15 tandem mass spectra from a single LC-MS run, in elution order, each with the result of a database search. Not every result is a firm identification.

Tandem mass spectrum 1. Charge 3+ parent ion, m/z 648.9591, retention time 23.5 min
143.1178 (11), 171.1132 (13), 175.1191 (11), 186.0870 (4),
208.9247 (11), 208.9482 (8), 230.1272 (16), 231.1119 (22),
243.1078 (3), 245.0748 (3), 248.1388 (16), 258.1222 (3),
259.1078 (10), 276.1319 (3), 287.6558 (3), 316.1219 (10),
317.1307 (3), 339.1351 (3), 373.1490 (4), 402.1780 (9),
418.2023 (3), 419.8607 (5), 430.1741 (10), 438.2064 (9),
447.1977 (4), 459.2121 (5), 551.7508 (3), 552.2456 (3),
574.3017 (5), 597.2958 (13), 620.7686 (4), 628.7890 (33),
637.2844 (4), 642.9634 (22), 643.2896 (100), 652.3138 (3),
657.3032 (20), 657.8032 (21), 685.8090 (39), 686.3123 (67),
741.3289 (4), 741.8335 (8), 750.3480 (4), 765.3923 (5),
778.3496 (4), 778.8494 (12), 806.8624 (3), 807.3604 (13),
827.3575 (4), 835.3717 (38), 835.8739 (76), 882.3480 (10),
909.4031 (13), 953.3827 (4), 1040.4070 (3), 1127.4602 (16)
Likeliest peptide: QFGGGQGGPGGQGGNDRNER
Confidence: very high, 99%
Modifications: none
Order not fixed by the main ion series: Q1-F2, P9-G10, G11-Q12, G13-D16, N18-E19
Interpreted peaks:
  175.1191 y1
  186.0870 int GQ
  243.1078 int GGQ
  248.1388 a2
  258.1222 b2-H2O
  259.1078 b2-NH3
  276.1319 b2
  287.6558 y4 2+
  373.1490 b4-NH3
  418.2023 y3
  430.1741 b5-NH3
  447.1977 b5
  459.2121 y8 2+
  551.7508 y10 2+
  574.3017 y4
  628.7890 y12 2+
  643.2896 precursor-NH3 3+
  657.3032 y13 2+
  657.8032 y13 2+ 13C
  685.8090 y14 2+
  741.3289 y15-NH3 2+
  778.3496 y16 2+
  806.8624 y17 2+
  835.3717 y18 2+

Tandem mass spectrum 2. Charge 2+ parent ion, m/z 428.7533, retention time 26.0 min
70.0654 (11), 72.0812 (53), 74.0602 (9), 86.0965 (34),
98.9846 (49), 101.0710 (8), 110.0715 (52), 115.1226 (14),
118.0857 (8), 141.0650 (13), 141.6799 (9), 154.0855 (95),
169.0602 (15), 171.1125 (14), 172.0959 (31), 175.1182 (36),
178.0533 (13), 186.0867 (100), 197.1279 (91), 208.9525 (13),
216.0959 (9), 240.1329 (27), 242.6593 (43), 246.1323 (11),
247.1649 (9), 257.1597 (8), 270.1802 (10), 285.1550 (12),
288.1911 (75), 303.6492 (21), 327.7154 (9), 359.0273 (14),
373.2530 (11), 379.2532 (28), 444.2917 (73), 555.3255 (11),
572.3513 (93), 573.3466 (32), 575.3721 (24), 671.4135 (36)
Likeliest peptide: ANVQAVVR
Confidence: very high, 99%
Modifications: none
Order not fixed by the main ion series: A1-N2
Interpreted peaks:
  72.0812 immonium V
  101.0710 immonium Q
  169.0602 b2-NH3
  175.1182 y1
  186.0867 b2
  257.1597 a3
  270.1802 int AVV
  285.1550 b3
  373.2530 y3
  444.2917 y4
  555.3255 y5-NH3
  572.3513 y5
  671.4135 y6

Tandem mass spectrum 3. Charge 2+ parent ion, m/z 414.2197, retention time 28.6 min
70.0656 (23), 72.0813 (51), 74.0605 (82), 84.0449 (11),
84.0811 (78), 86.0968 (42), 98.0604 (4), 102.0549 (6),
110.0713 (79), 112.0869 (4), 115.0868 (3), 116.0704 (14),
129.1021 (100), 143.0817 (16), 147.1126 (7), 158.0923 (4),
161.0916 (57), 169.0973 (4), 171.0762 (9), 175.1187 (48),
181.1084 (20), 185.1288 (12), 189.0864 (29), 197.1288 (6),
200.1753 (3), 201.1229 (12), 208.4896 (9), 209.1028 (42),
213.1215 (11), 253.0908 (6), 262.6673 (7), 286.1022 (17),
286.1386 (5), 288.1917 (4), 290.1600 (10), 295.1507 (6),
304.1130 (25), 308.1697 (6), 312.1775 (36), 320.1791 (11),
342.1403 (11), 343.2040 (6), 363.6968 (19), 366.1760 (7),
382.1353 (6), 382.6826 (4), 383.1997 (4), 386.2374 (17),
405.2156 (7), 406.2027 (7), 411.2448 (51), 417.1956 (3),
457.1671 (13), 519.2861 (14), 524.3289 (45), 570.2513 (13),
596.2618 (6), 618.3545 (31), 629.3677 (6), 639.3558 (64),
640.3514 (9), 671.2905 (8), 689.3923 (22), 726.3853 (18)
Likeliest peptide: TSDLVHR
Confidence: high, 90%
Modifications: none
Order not fixed by the main ion series: none
Interpreted peaks:
  72.0813 immonium V
  74.0605 a1
  86.0968 immonium L/I
  110.0713 immonium H
  112.0869 immonium R-NH3
  158.0923 y1-NH3
  161.0916 a2
  171.0762 b2-H2O
  175.1187 y1
  189.0864 b2
  262.6673 y4 2+
  286.1022 b3-H2O
  295.1507 y2-NH3
  304.1130 b3
  312.1775 y2
  320.1791 y5 2+
  363.6968 y6 2+
  405.2156 precursor-H2O 2+
  411.2448 y3
  417.1956 b4
  524.3289 y4
  639.3558 y5
  726.3853 y6

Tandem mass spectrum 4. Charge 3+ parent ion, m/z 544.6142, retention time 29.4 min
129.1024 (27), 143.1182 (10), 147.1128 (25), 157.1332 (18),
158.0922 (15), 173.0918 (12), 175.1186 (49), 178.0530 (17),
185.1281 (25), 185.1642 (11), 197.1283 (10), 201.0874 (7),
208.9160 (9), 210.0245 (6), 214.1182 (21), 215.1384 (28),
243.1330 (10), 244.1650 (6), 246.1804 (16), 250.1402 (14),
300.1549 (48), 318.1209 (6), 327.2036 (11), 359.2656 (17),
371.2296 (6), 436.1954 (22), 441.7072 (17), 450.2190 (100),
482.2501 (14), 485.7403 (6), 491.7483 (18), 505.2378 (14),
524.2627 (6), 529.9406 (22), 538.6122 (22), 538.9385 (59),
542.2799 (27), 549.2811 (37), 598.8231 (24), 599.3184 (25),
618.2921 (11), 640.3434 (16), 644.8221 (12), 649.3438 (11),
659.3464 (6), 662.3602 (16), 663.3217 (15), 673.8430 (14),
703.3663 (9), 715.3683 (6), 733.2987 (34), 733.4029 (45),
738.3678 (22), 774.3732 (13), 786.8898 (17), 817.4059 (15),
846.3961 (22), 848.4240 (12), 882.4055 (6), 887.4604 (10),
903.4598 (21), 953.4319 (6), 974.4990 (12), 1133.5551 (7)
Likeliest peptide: REGRPSTDAILTC[Carbamidomethyl]R
Confidence: very high, 99%
Modifications: carbamidomethylation on C13
Order not fixed by the main ion series: G3-R4, P5-T7
Interpreted peaks:
  157.1332 int AI-CO
  158.0922 y1-NH3
  175.1186 y1
  185.1281 int AI
  197.1283 int LT-H2O
  215.1384 int LT
  250.1402 b4 2+
  300.1549 int DAI
  318.1209 y2-NH3
  436.1954 y3
  441.7072 b8-NH3 2+
  450.2190 b8 2+
  482.2501 b4-NH3
  485.7403 b9 2+
  538.6122 precursor-H2O 3+
  538.9385 precursor-NH3 3+
  542.2799 b10 2+
  549.2811 y4
  598.8231 b11 2+
  640.3434 b12-H2O 2+
  649.3438 b12 2+
  662.3602 y5
  673.8430 y12 2+
  733.4029 y6
  738.3678 y13 2+
  848.4240 y7
  882.4055 b8-NH3
  953.4319 b9-NH3
  1133.5551 y10

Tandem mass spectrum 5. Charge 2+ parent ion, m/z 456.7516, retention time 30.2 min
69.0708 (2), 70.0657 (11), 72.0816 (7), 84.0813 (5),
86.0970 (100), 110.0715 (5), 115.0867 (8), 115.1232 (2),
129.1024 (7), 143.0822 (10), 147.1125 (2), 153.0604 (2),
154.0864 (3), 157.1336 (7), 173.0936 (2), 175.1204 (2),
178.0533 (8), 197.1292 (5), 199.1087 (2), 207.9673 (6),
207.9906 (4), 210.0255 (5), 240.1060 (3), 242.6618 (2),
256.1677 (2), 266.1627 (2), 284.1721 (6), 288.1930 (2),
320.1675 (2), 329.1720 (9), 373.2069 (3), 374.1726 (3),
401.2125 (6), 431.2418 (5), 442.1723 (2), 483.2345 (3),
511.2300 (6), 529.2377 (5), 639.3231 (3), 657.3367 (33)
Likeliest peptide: AAIPEFHK
Confidence: very high, 99%
Modifications: none
Order not fixed by the main ion series: P4-E5
Interpreted peaks:
  70.0657 immonium P
  84.0813 immonium K-NH3
  86.0970 immonium L/I
  110.0715 immonium H
  115.0867 a2
  129.1024 y1-H2O
  143.0822 b2
  147.1125 y1
  256.1677 b3
  266.1627 y2-H2O
  284.1721 y2
  320.1675 y5-H2O 2+
  329.1720 y5 2+
  374.1726 int PEF
  431.2418 y3
  511.2300 int PEFH
  639.3231 y5-H2O
  657.3367 y5

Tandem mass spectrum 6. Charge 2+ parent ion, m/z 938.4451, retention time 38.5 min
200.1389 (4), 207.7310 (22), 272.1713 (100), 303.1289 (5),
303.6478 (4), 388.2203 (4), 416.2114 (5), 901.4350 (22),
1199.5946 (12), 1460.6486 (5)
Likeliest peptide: STNITC[Carbamidomethyl]GGAIGTGADLDPR
Confidence: high, 90%
Modifications: carbamidomethylation on C6
Order not fixed by the main ion series: S1-N3, T5-C6, G7-I10, G11-D17, P18-R19
Interpreted peaks:
  272.1713 y2
  303.1289 b3
  388.2203 a4
  416.2114 b4
  901.4350 y9
  1199.5946 y13

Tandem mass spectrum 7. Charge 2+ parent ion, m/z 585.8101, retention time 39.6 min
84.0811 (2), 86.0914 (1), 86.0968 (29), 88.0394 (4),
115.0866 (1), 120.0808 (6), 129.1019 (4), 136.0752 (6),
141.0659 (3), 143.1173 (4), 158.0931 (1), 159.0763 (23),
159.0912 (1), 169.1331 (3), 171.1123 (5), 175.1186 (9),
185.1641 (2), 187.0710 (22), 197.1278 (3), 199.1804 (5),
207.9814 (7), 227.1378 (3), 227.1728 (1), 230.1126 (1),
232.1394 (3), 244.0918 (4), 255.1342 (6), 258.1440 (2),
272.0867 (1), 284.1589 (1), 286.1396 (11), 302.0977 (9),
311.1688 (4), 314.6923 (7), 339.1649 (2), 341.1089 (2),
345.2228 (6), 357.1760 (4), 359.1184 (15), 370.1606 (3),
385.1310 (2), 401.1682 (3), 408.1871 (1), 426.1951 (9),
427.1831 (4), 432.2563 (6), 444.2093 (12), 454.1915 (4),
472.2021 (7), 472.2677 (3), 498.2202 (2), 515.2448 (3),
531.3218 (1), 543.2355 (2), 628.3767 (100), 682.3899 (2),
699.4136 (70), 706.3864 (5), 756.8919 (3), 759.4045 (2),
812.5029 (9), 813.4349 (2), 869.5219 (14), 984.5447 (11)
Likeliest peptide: DADGLAPVSLGR
Confidence: very high, 99%
Modifications: none
Order not fixed by the main ion series: D1-A2
Interpreted peaks:
  86.0968 immonium L/I
  88.0394 a1
  143.1173 int GL-CO
  158.0931 y1-NH3
  159.0763 a2
  169.1331 int PV-CO
  171.1123 int GL
  175.1186 y1
  187.0710 b2
  197.1278 int PV
  232.1394 y2
  244.0918 int ADG
  258.1440 int SLG
  284.1589 int PVS
  286.1396 int DGL
  302.0977 b3
  314.6923 y6 2+
  341.1089 b4-H2O
  345.2228 y3
  357.1760 int ADGL
  359.1184 b4
  432.2563 y4
  444.2093 a5
  454.1915 b5-H2O
  472.2021 b5
  515.2448 a6
  531.3218 y5
  543.2355 b6
  628.3767 y6
  682.3899 y7-NH3
  699.4136 y7
  812.5029 y8
  869.5219 y9
  984.5447 y10

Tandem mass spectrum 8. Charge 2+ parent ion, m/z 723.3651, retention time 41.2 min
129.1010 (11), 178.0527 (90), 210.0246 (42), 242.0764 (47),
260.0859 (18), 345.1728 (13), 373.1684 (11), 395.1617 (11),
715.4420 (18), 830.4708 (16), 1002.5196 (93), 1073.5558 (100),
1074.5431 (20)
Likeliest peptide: DSGLAGDDASALVVR
Confidence: high, 90%
Modifications: none
Order not fixed by the main ion series: D1-G3, G6-D7, A9-R15
Interpreted peaks:
  242.0764 b3-H2O
  260.0859 b3
  345.1728 a4
  373.1684 b4
  715.4420 y7
  830.4708 y8
  1002.5196 y10
  1073.5558 y11

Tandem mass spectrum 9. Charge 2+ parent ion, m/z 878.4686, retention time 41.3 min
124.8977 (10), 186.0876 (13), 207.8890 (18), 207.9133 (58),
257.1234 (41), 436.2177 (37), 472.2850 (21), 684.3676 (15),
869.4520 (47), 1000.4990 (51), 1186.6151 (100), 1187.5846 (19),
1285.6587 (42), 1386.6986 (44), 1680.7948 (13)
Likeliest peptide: QGALTVSVTNTPDSPLR
Confidence: very high, 99%
Modifications: none
Order not fixed by the main ion series: Q1-G2, S7-V8, T9-T11, P12-D13, S14-R17
Interpreted peaks:
  186.0876 b2
  257.1234 b3
  472.2850 y4
  684.3676 y6
  869.4520 precursor-H2O 2+
  1000.4990 y9
  1186.6151 y11
  1285.6587 y12
  1386.6986 y13

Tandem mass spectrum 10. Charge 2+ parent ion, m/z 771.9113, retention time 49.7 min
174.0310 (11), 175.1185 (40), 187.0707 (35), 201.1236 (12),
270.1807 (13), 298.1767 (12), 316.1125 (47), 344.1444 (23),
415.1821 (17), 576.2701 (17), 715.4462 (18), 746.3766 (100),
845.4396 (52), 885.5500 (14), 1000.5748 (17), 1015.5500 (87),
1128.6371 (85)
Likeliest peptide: ADEVLGLVGLGSAADR
Confidence: very high, 99%
Modifications: none
Order not fixed by the main ion series: A1-D2, G6-L7, G9-L10, G11-D15
Interpreted peaks:
  175.1185 y1
  187.0707 b2
  270.1807 int VLG
  316.1125 b3
  344.1444 int DEV
  415.1821 b4
  576.2701 y6
  746.3766 y8
  845.4396 y9
  1015.5500 y11
  1128.6371 y12

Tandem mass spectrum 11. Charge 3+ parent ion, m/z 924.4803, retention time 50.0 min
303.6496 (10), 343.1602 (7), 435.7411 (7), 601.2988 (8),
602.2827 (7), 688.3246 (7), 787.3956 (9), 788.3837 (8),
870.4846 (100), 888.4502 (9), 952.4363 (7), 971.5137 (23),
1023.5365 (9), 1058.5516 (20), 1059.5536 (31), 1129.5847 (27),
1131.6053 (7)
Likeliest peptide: TRDEVSVTADQLLDVASTPGGATAAGLR
Confidence: high, 90%
Modifications: none
Order not fixed by the main ion series: T1-V5, A9-V15, P19-R28
Interpreted peaks:
  343.1602 int STPG
  435.7411 y10 2+
  601.2988 b5
  688.3246 b6
  787.3956 b7
  870.4846 y10
  888.4502 b8
  971.5137 y11
  1058.5516 y12
  1129.5847 y13

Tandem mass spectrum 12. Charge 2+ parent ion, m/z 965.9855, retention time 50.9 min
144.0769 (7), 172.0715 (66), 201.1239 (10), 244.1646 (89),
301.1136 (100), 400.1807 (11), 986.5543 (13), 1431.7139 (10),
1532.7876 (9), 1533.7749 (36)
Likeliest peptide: NGEVTSSDGVIDESLAIPK
Confidence: low, 60%
Interpreted peaks:
  144.0769 a2
  172.0715 b2
  201.1239 int VT
  244.1646 y2
  301.1136 b3
  400.1807 b4

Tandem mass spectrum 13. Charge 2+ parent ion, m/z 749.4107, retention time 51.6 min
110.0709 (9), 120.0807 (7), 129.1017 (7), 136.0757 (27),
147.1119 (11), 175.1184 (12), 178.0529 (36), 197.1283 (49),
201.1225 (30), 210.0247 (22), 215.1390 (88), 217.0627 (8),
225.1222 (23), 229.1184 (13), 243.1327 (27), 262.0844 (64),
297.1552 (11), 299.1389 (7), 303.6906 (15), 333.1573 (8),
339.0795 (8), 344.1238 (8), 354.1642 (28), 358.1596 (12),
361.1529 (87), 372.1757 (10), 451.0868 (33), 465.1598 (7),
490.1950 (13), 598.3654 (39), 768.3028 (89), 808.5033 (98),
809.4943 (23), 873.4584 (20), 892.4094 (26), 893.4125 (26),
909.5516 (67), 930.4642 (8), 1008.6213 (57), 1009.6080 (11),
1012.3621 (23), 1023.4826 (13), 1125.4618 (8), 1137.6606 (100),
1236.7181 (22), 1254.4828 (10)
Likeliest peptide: M[Oxidation]NVEVTPLPGIGVR
Confidence: very high, 99%
Modifications: oxidation on M1
Order not fixed by the main ion series: M1-N2, P7-L8, P9-V13
Interpreted peaks:
  175.1184 y1
  201.1225 int VT
  229.1184 int VE
  262.0844 b2
  297.1552 b3-CH4SO
  333.1573 a3
  344.1238 b3-NH3
  361.1529 b3
  490.1950 b4
  598.3654 y6
  808.5033 y8
  909.5516 y9
  1008.6213 y10
  1137.6606 y11
  1236.7181 y12

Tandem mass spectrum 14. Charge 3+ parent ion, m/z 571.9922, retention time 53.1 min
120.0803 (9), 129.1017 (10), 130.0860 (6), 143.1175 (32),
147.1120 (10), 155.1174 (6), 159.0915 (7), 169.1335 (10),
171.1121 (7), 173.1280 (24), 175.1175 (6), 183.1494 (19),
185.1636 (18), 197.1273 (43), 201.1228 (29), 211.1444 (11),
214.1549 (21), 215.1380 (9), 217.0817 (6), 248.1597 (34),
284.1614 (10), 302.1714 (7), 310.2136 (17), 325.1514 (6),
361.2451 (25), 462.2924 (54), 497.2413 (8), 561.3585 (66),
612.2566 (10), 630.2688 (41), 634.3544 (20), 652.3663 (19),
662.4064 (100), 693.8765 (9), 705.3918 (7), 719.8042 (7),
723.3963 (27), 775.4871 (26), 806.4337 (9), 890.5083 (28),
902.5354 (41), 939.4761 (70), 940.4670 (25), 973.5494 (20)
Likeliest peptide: VPIPTGSATDLTVTLTK
Confidence: high, 95%
Modifications: none
Order not fixed by the main ion series: V1-P2, P4-S7
Interpreted peaks:
  129.1017 y1-H2O
  130.0860 y1-NH3
  147.1120 y1
  169.1335 a2
  173.1280 int TV-CO
  183.1494 int PI-CO
  197.1273 b2
  201.1228 int TV
  211.1444 int PI
  215.1380 int LT
  217.0817 int TD
  248.1597 y2
  284.1614 int TVT-H2O
  302.1714 int TVT
  310.2136 b3
  361.2451 y3
  462.2924 y4
  561.3585 y5
  634.3544 b7-H2O
  652.3663 b7
  662.4064 y6
  693.8765 y14-H2O 2+
  705.3918 b8-H2O
  723.3963 b8
  775.4871 y7
  806.4337 b9-H2O
  890.5083 y8
  939.4761 b10
  973.5494 y9-H2O

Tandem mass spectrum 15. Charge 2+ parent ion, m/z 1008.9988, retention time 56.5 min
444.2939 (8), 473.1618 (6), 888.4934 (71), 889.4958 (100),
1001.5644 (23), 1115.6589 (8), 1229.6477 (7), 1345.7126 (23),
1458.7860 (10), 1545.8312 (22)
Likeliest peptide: NGDGESLDDLLPEAFAVVR
Confidence: low, 60%
Interpreted peaks:
  444.2939 y4
  473.1618 b5
  888.4934 y8
  1001.5644 y9

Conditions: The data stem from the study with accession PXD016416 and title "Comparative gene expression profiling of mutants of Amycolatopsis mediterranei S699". This one is from Amycolatopsis mediterranei S699. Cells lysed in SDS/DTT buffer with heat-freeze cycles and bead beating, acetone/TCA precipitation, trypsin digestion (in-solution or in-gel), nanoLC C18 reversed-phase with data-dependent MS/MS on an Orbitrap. Recorded for this sample: material: cells. The proteins were cleaved with trypsin. Measured on Q Exactive.